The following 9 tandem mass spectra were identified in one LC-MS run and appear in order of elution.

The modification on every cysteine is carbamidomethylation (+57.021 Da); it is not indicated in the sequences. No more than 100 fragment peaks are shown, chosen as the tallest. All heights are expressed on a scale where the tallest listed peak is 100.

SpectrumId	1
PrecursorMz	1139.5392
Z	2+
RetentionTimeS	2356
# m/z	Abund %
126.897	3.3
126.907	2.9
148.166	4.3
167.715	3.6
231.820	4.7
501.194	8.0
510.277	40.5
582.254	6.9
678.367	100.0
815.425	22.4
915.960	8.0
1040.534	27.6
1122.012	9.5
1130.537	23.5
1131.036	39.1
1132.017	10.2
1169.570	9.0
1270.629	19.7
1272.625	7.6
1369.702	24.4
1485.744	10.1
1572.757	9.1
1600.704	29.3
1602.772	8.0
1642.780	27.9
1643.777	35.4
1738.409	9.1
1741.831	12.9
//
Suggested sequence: SSTSSSVGTDVTEGPAHPAPHTR (confidence 90%)
Theoretical neutral mass: 2277.0622 Da | Precursor error: +0.7 ppm | Explained intensity: 80% | Species: Homo sapiens | Order not shown by the fragments: S1-S6, G8-D10, G14-A16, P18-A19, P20-R23
Fragment annotation: y4 at 510.277, y6 at 678.367, y7 at 815.425, y10 at 1040.534, precursor-H2O 2+ at 1130.537, precursor-NH3 2+ at 1131.036, y11 at 1169.570, y12 at 1270.629, y13 at 1369.702, b17 at 1600.704, y16 at 1642.780, y16 13C at 1643.777, y17 at 1741.831

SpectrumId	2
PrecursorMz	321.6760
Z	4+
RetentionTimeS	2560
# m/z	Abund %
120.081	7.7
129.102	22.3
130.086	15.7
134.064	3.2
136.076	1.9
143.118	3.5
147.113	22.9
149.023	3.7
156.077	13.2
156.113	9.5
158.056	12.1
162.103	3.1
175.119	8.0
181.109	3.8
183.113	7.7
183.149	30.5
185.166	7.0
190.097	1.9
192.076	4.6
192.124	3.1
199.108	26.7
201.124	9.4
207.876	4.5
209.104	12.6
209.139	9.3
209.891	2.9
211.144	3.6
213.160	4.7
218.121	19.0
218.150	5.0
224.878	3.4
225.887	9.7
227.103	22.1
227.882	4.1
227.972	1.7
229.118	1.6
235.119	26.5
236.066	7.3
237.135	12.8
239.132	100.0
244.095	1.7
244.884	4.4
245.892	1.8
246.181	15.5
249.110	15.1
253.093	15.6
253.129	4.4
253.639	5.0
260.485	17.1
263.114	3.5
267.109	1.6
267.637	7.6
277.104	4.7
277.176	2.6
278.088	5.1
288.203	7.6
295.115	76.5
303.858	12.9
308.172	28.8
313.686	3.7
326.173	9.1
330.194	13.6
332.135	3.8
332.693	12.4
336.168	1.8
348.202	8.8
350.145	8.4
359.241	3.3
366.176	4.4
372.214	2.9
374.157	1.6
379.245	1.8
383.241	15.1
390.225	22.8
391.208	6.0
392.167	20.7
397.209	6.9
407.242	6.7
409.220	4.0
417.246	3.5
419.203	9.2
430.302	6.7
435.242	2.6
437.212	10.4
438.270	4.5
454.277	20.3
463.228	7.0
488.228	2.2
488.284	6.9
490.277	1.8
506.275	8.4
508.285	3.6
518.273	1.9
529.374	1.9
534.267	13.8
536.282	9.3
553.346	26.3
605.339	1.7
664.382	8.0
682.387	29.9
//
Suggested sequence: [+42.0106]-DHPLPEVAHVK (confidence 90%)
Theoretical neutral mass: 1282.6670 Da | Precursor error: +6.1 ppm | Explained intensity: 31% | Species: Homo sapiens | Order not shown by the fragments: D1-L4
Fragment annotation: y1-H2O at 129.102, y1-NH3 at 130.086, y1 at 147.113, y3 2+ at 192.124, y2 at 246.181, y7 3+ at 260.485, a2 at 267.109, y5 2+ at 277.176, int VAH at 308.172, int PEV at 326.173, y6-H2O 2+ at 332.693, int HPL at 348.202, b6 2+ at 366.176, y3 at 383.241, y7 2+ at 390.225, int PEVA at 397.209, int VAHV at 407.242, int EVAH at 437.212, y4 at 454.277, int PEVAH at 534.267, y5 at 553.346, y6-H2O at 664.382, y6 at 682.387

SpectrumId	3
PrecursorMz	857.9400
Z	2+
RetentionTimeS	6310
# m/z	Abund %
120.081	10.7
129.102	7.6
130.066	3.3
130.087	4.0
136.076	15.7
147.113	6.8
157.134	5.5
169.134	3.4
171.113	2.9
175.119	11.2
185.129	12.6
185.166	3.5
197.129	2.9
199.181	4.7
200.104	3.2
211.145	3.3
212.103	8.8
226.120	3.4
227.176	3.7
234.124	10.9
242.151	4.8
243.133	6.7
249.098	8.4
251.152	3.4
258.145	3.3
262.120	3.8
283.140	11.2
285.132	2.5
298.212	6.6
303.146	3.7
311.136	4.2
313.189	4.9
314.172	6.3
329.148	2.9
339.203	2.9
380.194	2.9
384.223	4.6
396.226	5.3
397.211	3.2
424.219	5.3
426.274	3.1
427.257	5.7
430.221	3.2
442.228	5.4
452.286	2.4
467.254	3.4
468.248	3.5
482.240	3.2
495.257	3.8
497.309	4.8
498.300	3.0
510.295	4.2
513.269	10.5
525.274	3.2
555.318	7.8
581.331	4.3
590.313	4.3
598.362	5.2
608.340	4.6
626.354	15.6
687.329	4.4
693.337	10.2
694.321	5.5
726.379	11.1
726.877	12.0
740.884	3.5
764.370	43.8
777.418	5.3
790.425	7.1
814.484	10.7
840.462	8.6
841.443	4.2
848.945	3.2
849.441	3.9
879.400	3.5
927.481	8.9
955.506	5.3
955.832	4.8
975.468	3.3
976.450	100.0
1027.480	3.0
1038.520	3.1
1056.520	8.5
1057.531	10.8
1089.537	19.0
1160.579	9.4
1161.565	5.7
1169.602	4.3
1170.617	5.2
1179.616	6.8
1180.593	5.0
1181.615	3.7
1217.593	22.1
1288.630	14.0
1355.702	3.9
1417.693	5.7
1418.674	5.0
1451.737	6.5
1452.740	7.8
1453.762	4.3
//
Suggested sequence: ALLEAGALPN[+0.9840]APNSYGR (confidence 98%)
Theoretical neutral mass: 1713.8686 Da | Precursor error: -1.8 ppm | Explained intensity: 54% | Species: Homo sapiens | Order not shown by the fragments: A1-L2, P12-N13, S14-G16
Fragment annotation: Y immonium at 136.076, a2 at 157.134, y1 at 175.119, b2 at 185.129, int LL-CO at 199.181, int AGA at 200.104, int LP at 211.145, int PN at 212.103, int LL at 227.176, int GAL at 242.151, int LE at 243.133, int APN at 283.140, b3 at 298.212, int AGAL at 313.189, int LEA at 314.172, int EAGA at 329.148, int GALP at 339.203, int ALPN[+0.9840] at 397.211, b4 at 427.257, y4 at 482.240, b5 at 498.300, b6 at 555.318, a7 at 598.362, b7-H2O at 608.340, b7 at 626.354, y6 at 693.337, y7 at 764.370, precursor-H2O 2+ at 848.945, precursor-NH3 2+ at 849.441, y8 at 879.400, y9 at 976.450, y10 at 1089.537, y11 at 1160.579, y12 at 1217.593, y13 at 1288.630, y14 at 1417.693

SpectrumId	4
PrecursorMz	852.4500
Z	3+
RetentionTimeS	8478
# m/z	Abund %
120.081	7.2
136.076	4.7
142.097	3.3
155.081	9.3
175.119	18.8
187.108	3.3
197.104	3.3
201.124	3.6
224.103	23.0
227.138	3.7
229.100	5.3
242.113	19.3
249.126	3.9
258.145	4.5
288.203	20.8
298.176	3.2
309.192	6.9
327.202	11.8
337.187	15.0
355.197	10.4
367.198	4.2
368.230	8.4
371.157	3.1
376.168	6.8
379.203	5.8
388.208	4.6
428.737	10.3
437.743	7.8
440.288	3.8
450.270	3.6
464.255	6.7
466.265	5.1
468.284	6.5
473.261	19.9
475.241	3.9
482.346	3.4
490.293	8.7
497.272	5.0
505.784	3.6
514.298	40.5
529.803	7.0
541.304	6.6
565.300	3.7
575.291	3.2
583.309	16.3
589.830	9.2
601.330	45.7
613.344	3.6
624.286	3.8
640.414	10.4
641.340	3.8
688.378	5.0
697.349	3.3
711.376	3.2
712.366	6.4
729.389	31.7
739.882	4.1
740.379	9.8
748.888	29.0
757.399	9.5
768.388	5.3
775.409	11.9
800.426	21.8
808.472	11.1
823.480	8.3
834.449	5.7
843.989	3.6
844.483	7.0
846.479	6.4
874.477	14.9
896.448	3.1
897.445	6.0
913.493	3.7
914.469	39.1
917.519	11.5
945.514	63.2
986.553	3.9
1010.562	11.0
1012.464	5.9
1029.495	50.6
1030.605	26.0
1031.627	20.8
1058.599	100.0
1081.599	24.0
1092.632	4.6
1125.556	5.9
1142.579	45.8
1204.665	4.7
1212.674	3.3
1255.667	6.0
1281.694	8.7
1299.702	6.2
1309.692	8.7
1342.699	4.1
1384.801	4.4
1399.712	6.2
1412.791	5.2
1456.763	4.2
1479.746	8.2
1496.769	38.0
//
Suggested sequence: GRPYTLSVALPGSILDNAQSPELR selected as M+1 (confidence 90%)
Theoretical neutral mass: 2553.3551 Da | Explained intensity: 76% | Species: Homo sapiens | Order not shown by the fragments: G1-T5, P21-E22
Fragment annotation: Y immonium at 136.076, int PG at 155.081, y1 at 175.119, int SV at 187.108, b2-NH3 at 197.104, int LS at 201.124, int PGS-H2O at 224.103, int PGS at 242.113, int SVA at 258.145, y2 at 288.203, int LPGS at 355.197, b7-H2O 2+ at 379.203, b7 2+ at 388.208, b8-H2O 2+ at 428.737, b8 2+ at 437.743, b9-H2O 2+ at 464.255, int PGSIL at 468.284, b9 2+ at 473.261, y4-NH3 at 497.272, y4 at 514.298, b10 2+ at 529.803, b5 at 575.291, int PGSILD at 583.309, y5 at 601.330, b6 at 688.378, y6-H2O at 711.376, y6-NH3 at 712.366, y6 at 729.389, y14-H2O 2+ at 739.882, y14-NH3 2+ at 740.379, y14 2+ at 748.888, b7-H2O at 757.399, b7 at 775.409, y7 at 800.426, a8 at 846.479, b8 at 874.477, y8-NH3 at 897.445, b18 2+ at 913.493, y8 at 914.469, a9 at 917.519, b9 at 945.514, y9-NH3 at 1012.464, y9 at 1029.495, a10 at 1030.605, b10 at 1058.599, y10-NH3 at 1125.556, y10 at 1142.579, b12 at 1212.674, y11 at 1255.667, b13-H2O at 1281.694, b13 at 1299.702, y12 at 1342.699, a14 at 1384.801, y13 at 1399.712, b14 at 1412.791, y14-NH3 at 1479.746, y14 at 1496.769

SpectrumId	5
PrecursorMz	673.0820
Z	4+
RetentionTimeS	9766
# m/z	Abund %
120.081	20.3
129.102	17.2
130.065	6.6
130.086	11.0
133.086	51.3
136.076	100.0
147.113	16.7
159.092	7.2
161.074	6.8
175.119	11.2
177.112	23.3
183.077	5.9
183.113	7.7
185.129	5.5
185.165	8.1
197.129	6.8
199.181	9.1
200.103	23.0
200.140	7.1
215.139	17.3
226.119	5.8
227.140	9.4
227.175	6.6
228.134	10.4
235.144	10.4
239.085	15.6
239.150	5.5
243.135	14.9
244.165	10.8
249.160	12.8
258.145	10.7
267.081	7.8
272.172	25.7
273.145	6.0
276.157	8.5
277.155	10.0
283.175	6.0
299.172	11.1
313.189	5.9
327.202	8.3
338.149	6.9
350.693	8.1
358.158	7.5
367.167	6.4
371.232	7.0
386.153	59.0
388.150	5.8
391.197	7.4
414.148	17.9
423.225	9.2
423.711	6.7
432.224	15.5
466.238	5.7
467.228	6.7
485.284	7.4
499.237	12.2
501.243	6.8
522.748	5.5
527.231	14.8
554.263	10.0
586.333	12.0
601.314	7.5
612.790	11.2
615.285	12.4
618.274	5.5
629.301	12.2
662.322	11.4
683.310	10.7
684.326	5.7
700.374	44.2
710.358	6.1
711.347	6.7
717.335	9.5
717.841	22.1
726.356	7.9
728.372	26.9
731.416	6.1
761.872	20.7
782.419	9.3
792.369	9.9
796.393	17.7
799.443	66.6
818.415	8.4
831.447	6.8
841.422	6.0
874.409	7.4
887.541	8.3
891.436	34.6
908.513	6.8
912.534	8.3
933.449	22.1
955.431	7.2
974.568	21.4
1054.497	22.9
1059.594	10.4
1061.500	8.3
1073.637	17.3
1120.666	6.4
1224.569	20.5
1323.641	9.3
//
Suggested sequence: VYTHNLYYLAQVYQHLEMFEK (confidence 99%)
Theoretical neutral mass: 2688.3046 Da | Precursor error: -2.1 ppm | Explained intensity: 44% | Species: Homo sapiens | Order not shown by the fragments: V1-H4
Fragment annotation: F immonium at 120.081, y1-H2O at 129.102, y1-NH3 at 130.086, Y immonium at 136.076, y1 at 147.113, a2 at 235.144, y2-H2O at 258.145, y2 at 276.157, int AQV at 299.172, int LAQ at 313.189, int NLY at 391.197, y3 at 423.225, int THNL at 466.238, y7 2+ at 467.228, b4 at 501.243, y8-NH3 2+ at 522.748, y4 at 554.263, y9 2+ at 612.790, b5 at 615.285, y10 2+ at 662.322, y5 at 683.310, a6 at 700.374, b6-H2O at 710.358, b6-NH3 at 711.347, y11-NH3 2+ at 717.841, y11 2+ at 726.356, b6 at 728.372, y12 2+ at 761.872, y6 at 796.393, y13 2+ at 818.415, b7-NH3 at 874.409, b7 at 891.436, y7 at 933.449, b8 at 1054.497, y8 at 1061.500, y9 at 1224.569, y10 at 1323.641

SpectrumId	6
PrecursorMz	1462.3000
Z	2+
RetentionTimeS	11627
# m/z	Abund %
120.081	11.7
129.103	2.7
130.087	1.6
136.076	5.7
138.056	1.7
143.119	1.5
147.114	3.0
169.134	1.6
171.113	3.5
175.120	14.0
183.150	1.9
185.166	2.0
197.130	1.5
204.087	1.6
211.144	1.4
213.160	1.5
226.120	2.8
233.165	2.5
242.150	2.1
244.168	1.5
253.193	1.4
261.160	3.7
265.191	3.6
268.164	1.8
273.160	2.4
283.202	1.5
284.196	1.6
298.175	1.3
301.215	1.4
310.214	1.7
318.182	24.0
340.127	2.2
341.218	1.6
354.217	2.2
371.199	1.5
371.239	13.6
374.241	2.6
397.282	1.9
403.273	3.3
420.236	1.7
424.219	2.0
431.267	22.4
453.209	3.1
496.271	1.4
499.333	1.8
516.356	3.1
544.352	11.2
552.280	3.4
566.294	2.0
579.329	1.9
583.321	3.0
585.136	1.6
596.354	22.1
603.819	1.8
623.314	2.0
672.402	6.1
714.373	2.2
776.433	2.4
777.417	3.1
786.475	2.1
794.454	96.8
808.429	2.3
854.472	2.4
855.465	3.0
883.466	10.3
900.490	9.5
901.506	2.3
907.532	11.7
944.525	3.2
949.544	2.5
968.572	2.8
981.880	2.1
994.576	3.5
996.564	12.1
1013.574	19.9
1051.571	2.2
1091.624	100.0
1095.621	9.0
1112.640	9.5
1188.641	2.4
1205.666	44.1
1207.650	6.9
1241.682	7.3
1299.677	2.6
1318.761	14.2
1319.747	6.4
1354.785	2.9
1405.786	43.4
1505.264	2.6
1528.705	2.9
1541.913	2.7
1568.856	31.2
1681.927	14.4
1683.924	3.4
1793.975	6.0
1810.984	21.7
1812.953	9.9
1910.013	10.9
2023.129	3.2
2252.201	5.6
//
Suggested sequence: AVFLLQNNLVELYSLNPSLPTPQPVR selected as M+1 (confidence 90%)
Theoretical neutral mass: 2921.6015 Da | Explained intensity: 84% | Species: Homo sapiens | Order not shown by the fragments: A1-V2, P20-T21, P22-Q23, P24-V25
Fragment annotation: F immonium at 120.081, Y immonium at 136.076, a2 at 143.119, int PV-CO at 169.134, b2 at 171.113, y1 at 175.120, int LP-CO at 183.150, int LV-CO at 185.166, int PV at 197.130, int LP at 211.144, int LV at 213.160, int PQ at 226.120, int FL-CO at 233.165, int LQ at 242.150, int FL at 261.160, int PSL at 298.175, b3 at 318.182, y3-NH3 at 354.217, y3 at 371.239, a4 at 403.273, int PTPQ at 424.219, b4 at 431.267, a5 at 516.356, b5 at 544.352, y5-NH3 at 579.329, y5 at 596.354, b6 at 672.402, y7-H2O at 776.433, y7-NH3 at 777.417, y7 at 794.454, b8-NH3 at 883.466, b8 at 900.490, y8 at 907.532, y9 at 994.576, b9-NH3 at 996.564, b9 at 1013.574, y10 at 1091.624, b10-NH3 at 1095.621, b10 at 1112.640, y11-NH3 at 1188.641, y11 at 1205.666, b11 at 1241.682, y12 at 1318.761, b12 at 1354.785, y13 at 1405.786, y14 at 1568.856, y15 at 1681.927, y16-NH3 at 1793.975, y16 at 1810.984, y17 at 1910.013, y18 at 2023.129

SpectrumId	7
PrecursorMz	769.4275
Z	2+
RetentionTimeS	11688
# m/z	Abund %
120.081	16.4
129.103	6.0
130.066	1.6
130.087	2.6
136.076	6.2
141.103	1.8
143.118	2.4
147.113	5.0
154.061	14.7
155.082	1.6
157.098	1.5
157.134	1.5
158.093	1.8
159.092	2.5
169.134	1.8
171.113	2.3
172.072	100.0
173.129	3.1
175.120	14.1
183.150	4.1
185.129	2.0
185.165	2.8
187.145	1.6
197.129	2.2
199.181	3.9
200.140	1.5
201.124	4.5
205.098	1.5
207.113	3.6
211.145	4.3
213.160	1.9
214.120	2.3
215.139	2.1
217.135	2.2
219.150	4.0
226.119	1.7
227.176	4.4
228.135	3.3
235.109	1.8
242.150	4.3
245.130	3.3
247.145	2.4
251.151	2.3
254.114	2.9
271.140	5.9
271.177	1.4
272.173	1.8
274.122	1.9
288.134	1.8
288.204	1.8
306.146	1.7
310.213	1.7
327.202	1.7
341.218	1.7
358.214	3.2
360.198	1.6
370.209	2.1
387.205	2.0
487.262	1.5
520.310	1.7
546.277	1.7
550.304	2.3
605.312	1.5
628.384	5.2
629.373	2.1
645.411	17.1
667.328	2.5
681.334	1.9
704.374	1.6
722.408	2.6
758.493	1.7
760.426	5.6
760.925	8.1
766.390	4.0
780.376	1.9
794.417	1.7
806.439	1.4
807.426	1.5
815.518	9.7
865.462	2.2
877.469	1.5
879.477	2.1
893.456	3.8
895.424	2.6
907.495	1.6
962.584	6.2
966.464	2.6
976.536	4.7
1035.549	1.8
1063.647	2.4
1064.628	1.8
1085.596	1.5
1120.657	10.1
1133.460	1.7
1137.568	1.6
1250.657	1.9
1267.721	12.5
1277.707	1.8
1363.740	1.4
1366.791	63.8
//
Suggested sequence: [+42.0106]-EVFGTFGIPFLLR (confidence 99%)
Theoretical neutral mass: 1536.8341 Da | Precursor error: +4.2 ppm | Explained intensity: 39% | Species: Homo sapiens | Order not shown by the fragments: P9-F10
Fragment annotation: F immonium at 120.081, y1-NH3 at 158.093, y1 at 175.120, y2-NH3 at 271.177, int FGT-H2O at 288.134, y2 at 288.204, int FGT at 306.146, int IPF at 358.214, y5-NH3 at 628.384, y5 at 645.411, y6 at 758.493, precursor-H2O 2+ at 760.426, precursor-NH3 2+ at 760.925, y7 at 815.518, b8 at 893.456, y8 at 962.584, y9 at 1063.647, y10 at 1120.657, b10 at 1137.568, b11 at 1250.657, y11 at 1267.721, b12 at 1363.740, y12 at 1366.791

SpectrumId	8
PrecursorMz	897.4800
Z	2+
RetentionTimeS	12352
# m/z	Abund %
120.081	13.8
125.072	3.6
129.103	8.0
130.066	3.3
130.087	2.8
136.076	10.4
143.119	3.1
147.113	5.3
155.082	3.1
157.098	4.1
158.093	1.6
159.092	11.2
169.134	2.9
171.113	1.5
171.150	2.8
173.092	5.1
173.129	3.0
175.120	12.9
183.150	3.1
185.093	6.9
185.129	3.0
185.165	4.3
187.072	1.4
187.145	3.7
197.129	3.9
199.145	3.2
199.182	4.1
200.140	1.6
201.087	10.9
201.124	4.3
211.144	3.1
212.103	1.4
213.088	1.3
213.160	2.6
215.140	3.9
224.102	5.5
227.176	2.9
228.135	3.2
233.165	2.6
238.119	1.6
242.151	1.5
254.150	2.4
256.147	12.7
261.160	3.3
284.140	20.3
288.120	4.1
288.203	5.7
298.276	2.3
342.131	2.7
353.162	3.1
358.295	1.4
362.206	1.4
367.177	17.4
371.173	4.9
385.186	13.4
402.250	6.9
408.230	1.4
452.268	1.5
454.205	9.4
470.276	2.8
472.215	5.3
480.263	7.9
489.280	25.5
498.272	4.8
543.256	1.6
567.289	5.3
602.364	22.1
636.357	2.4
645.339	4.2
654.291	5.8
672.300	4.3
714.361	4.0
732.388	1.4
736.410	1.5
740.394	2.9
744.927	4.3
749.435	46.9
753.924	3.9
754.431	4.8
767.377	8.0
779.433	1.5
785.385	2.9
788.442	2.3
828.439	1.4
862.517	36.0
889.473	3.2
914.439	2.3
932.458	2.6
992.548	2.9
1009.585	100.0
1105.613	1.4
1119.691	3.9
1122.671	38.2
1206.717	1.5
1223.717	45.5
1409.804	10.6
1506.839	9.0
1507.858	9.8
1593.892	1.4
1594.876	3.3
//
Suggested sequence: AESPWTIFLFLSNLR (confidence 99%)
Theoretical neutral mass: 1792.9512 Da | Precursor error: -3.2 ppm | Explained intensity: 77% | Species: Homo sapiens | Order not shown by the fragments: A1-E2
Fragment annotation: F immonium at 120.081, int SP-CO at 157.098, y1-NH3 at 158.093, W immonium at 159.092, a2 at 173.092, int LS-CO at 173.129, y1 at 175.120, int SP at 185.093, int TI-CO at 187.145, int TI-H2O at 197.129, int NL-CO at 200.140, b2 at 201.087, int LS at 201.124, int TI at 215.140, int NL at 228.135, int IF-CO at 233.165, int PW-CO at 256.147, int IF at 261.160, int PW at 284.140, b3 at 288.120, y2 at 288.203, int SPW-H2O at 353.162, int TIF at 362.206, int PWT-H2O at 367.177, int SPW at 371.173, int PWT at 385.186, y3 at 402.250, int FLF at 408.230, y4 at 489.280, int PWTI at 498.272, y5 at 602.364, int PWTIF at 645.339, b6-H2O at 654.291, b6 at 672.300, y12-H2O 2+ at 744.927, y6 at 749.435, y12 2+ at 753.924, y12 2+ 13C at 754.431, b7-H2O at 767.377, b7 at 785.385, y13-H2O 2+ at 788.442, y7 at 862.517, b8-H2O at 914.439, b8 at 932.458, y8 at 1009.585, y9 at 1122.671, y10 at 1223.717, y11 at 1409.804, y12 at 1506.839, y13 at 1593.892

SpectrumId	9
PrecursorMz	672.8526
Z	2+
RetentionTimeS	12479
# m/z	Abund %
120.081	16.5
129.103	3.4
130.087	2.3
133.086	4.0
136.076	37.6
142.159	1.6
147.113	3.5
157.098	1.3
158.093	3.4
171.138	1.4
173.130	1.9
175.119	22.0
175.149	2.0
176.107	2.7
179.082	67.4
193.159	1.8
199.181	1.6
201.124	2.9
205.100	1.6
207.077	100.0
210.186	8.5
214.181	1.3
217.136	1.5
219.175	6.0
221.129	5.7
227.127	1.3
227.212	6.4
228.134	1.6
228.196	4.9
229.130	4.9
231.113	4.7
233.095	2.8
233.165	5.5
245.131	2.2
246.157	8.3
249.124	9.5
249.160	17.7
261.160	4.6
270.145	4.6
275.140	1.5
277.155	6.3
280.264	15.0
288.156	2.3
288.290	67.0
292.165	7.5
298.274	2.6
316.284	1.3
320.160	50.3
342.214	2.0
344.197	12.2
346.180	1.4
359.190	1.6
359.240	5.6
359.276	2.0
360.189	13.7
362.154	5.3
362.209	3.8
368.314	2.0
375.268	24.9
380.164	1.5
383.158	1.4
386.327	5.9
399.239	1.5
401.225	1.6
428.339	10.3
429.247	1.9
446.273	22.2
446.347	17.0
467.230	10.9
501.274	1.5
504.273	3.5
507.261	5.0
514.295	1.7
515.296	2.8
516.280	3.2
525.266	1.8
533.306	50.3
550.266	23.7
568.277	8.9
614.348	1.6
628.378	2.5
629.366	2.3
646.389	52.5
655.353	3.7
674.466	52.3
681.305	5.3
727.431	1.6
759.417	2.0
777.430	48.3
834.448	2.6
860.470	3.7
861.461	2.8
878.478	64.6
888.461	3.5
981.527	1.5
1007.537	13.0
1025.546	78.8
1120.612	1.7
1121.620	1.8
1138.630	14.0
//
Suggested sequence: [+43.0058]-YIFTMLSSLAR (confidence 99%)
Theoretical neutral mass: 1343.6908 Da | Precursor error: -0.1 ppm | Explained intensity: 71% | Species: Homo sapiens | Order not shown by the fragments: none
Fragment annotation: F immonium at 120.081, Y immonium at 136.076, y1-NH3 at 158.093, int LS-CO at 173.130, y1 at 175.119, a1 at 179.082, int LS at 201.124, int TM-CO at 205.100, b1 at 207.077, int ML-CO at 217.136, int FT-CO at 221.129, y2-NH3 at 229.130, int FT-H2O at 231.113, int TM at 233.095, int IF-CO at 233.165, int ML at 245.131, y2 at 246.157, int FT at 249.124, int IF at 261.160, int LSS-H2O at 270.145, int LSS at 288.156, a2 at 292.165, b2 at 320.160, y3-NH3 at 342.214, int IFT-H2O at 344.197, int TML at 346.180, int SSLA at 359.190, y3 at 359.240, int FTM-H2O at 362.154, int IFT at 362.209, int FTM at 380.164, y4-NH3 at 429.247, y4 at 446.273, b3 at 467.230, y9-H2O 2+ at 504.273, y5-H2O at 515.296, y5-NH3 at 516.280, y5 at 533.306, b4-H2O at 550.266, b4 at 568.277, y6-H2O at 628.378, y6-NH3 at 629.366, y6 at 646.389, b5-H2O at 681.305, y7-H2O at 759.417, y7 at 777.430, y8-H2O at 860.470, y8 at 878.478, y9-H2O at 1007.537, y9 at 1025.546, y10-H2O at 1120.612, y10-H2O 13C at 1121.620, y10 at 1138.630

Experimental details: Sample organism: Homo sapiens. Sample conditions: run type: fraction series; strain: HEK293; material: cells; dose: 250 µg peptide; fraction: 05. Proteins were subjected to digestion with trypsin. Fragmentation used: HCD.